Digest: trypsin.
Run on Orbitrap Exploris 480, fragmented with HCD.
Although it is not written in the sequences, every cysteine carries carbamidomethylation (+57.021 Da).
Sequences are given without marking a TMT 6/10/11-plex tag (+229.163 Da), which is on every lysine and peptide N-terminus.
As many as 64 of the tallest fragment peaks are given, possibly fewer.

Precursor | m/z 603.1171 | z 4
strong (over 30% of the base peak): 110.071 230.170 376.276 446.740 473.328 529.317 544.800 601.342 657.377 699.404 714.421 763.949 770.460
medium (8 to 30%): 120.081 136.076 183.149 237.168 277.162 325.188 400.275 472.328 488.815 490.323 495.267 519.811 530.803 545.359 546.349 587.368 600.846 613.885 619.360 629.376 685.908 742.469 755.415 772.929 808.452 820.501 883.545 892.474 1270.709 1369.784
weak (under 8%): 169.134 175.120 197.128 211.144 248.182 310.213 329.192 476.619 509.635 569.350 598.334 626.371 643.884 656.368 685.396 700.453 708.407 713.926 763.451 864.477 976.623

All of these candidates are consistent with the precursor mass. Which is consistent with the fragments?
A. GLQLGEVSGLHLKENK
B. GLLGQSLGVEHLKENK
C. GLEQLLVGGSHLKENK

C, namely GLEQLLVGGSHLKENK. Number of matched b and y ions: 8 for A, 8 for B and 18 for C.

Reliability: confident
Fragment assignments: 110.071 imm. H, 230.170 cleaved tag, 376.276 y1, 400.275 b2, 476.619 y9^3+, 488.815 y4^2+, 490.323 y2, 509.635 y10^3+, 529.317 b3, 545.359 y5^2+, 601.342 y3-18, 613.885 y6^2+, 619.360 y3, 657.377 b4, 685.908 y8^2+, 708.407 b12-18^2+, 714.421 y9^2+, 742.469 a5, 763.949 y10^2+, 770.460 b5, 820.501 y11^2+, 883.545 b6, 976.623 y4